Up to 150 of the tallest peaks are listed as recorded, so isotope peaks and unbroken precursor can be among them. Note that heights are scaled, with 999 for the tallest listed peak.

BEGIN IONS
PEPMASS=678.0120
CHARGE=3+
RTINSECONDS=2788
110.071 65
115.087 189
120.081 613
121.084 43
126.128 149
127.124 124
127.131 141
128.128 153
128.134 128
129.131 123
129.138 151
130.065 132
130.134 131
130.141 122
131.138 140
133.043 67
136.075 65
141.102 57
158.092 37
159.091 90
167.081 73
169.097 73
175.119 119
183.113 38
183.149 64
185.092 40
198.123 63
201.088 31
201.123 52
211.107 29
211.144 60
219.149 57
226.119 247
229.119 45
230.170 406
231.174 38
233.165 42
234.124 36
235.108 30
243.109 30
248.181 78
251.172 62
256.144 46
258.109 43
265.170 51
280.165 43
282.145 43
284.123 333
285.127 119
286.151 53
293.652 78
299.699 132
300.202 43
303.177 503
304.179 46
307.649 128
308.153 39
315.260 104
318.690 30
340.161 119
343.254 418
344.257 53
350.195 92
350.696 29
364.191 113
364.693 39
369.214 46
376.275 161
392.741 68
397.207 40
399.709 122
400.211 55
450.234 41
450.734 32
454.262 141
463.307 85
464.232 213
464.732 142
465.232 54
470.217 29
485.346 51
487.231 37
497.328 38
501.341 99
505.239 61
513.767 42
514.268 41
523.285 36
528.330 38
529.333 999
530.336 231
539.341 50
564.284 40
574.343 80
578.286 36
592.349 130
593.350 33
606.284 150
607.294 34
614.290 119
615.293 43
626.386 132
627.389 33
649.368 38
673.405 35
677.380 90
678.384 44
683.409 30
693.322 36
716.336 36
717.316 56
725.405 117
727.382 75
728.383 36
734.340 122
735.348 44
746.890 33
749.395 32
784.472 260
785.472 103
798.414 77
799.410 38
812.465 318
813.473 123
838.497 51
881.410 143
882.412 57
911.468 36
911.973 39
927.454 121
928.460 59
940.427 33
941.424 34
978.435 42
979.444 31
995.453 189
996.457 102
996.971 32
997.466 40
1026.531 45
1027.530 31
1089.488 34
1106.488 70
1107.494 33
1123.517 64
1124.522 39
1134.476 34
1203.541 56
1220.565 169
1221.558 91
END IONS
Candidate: (tmt)-LWPWPQNFQTSDQR
How sure: 99%
Other possibilities: -
Modified residues: a TMT 6/10/11-plex tag on the N-terminus; Calculated mass: 2031.0165 Da; Intensity explained: 58%; Bonds covered: 12 of 13; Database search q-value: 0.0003; Organism: Homo sapiens; Measured neutral mass: 2031.014 Da; Cleavage: one end was not made by the enzyme; Stretches of unproven order: S11-D12
Fragment assignments:
120.081 immonium F
121.084 immonium F 13C
126.128 reporter
127.124 reporter
127.131 reporter
128.128 reporter
128.134 reporter
129.131 reporter
129.138 reporter
130.134 reporter
130.141 reporter
131.138 reporter
158.092 y1-NH3
159.091 immonium W
175.119 y1
198.123 internal-PQ-CO
226.119 internal-PQ
230.170 tag ion
231.174 tag ion 13C
243.109 internal-QN
286.151 y2-NH3
303.177 y2
304.179 y2 13C
315.260 a1
340.161 internal-PQN
343.254 b1
344.257 b1 13C
470.217 internal-WPW
487.231 internal-PQNF
501.341 a2
505.239 y4
529.333 b2
530.336 b2 13C
606.284 y5
626.386 b3
627.389 b3 13C
716.336 y6-H2O
717.316 y6-NH3
734.340 y6
735.348 y6 13C
784.472 a4
785.472 a4 13C
812.465 b4
813.473 b4 13C
881.410 y7
882.412 y7 13C
978.435 y8-NH3
979.444 y8-NH3 13C
995.453 y8
996.457 y8 13C
997.466 y8 13C2
1106.488 y9-NH3
1107.494 y9-NH3 13C
1123.517 y9
1124.522 y9 13C
1203.541 y10-NH3
1220.565 y10
1221.558 y10 13C

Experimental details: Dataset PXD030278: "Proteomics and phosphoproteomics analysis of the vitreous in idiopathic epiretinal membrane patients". Sample organism: Homo sapiens. Vitreous lysed with protease and phosphatase inhibitors, acetone-precipitated, trypsin-digested, TMT-labelled, high-pH RP fractionated into 9 fractions, IMAC phosphopeptide enrichment; nanoLC-MS/MS on Orbitrap Exploris 480 with FAIMS, DDA HCD. Experimental condition: material: vitreous humor. Cleaved with trypsin. Data were collected with HCD fragmentation on Orbitrap Exploris 480.